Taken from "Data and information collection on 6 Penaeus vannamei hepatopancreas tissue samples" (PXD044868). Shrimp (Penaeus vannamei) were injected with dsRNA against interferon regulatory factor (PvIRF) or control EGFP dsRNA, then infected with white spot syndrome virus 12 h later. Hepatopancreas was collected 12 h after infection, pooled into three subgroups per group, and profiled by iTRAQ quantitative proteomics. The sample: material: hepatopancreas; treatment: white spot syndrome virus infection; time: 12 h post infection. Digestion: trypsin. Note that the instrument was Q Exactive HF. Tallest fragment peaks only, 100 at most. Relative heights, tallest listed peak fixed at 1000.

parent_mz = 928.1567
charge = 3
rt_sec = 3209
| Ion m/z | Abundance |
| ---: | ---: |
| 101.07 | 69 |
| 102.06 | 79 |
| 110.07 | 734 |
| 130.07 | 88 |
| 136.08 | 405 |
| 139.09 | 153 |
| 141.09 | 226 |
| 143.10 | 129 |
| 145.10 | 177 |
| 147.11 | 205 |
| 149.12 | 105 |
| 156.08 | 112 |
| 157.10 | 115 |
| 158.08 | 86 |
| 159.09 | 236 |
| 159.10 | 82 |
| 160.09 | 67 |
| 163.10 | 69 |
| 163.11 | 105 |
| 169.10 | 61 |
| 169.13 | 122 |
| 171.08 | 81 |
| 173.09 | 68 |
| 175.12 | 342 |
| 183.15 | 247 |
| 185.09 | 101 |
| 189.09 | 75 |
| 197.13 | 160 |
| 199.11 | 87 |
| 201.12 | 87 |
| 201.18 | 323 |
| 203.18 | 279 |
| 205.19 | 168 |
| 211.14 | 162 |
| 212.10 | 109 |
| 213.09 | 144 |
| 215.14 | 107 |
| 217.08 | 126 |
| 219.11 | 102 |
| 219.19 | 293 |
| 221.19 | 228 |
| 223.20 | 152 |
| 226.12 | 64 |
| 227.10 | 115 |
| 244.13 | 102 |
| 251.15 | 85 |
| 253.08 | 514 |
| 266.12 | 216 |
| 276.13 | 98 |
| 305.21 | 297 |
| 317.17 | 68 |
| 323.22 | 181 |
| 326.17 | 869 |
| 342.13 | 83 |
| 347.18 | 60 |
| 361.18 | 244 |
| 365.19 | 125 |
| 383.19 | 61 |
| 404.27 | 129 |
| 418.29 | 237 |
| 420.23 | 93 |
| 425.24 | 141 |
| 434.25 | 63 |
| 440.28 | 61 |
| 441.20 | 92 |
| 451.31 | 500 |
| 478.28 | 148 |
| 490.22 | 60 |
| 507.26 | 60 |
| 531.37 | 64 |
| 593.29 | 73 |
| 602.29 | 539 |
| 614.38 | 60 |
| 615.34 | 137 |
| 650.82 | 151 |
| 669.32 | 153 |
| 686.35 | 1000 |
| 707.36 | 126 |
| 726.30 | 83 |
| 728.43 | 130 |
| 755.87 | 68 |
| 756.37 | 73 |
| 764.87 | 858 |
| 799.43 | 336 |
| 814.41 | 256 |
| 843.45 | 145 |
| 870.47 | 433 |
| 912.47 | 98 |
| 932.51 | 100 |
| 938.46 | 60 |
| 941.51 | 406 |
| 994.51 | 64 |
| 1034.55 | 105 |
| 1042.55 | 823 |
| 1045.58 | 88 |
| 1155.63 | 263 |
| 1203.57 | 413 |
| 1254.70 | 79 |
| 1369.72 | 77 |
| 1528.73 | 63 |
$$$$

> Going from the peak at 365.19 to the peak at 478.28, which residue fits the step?
They sit 113.09 apart, and that matches leucine or isoleucine (L/I) (residue mass 113.08).

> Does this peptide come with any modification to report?
No modification to report.

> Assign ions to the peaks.
y1 175.12, y3 361.18, y4 490.22, y6 686.35, y7 799.43, y8 870.47, y9 941.51, y10 1042.55, y11 1155.63, y12 1254.70, y13 1369.72, b2 266.12, b3 365.19, b4 478.28, b5 615.34, b6 728.43, b7 843.45, b11 1203.57, b11 2+ 602.29, b12 2+ 650.82, b13 2+ 707.36, b14 1528.73, b14 2+ 764.87, b15 2+ 814.41, y6-NH3 669.32, b3-H2O 347.18, b8-H2O 912.47, b9-H2O 2+ 507.26, b11-H2O 2+ 593.29, b14-H2O 2+ 755.87, int. PV-CO 169.13, int. ST-H2O 171.08, int. TA 173.09, int. PL-CO 183.15, int. DP-CO 185.09, int. ST 189.09, int. PV 197.13, int. PL 211.14, int. DP 213.09, int. IT 215.14, int. TAA-H2O 226.12, int. TAA 244.13, int. LH 251.15, int. DPL 326.17, int. GDPL 383.19, int. PLDV 425.24, int. DPLD 441.20, immonium Q 101.07, immonium E 102.06, immonium H 110.07, b14-H2O 2+ 13C 756.37

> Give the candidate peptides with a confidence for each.
HQVLHLDSTGDPLDVITAAIPVEGER 0.99

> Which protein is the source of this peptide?
SMP-30/Gluconolactonase/LRE-like region domain-containing protein (C7M84_024184, A0A3R7Q0A3), residues 53 to 78.

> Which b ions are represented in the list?
b2, b3, b4, b5, b6, b7, b11, b12, b13, b14 and b15.

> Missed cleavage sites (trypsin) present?
The peptide contains none.

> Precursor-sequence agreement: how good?
That is an error of +6.7 ppm, since the calculated m/z is 928.1505.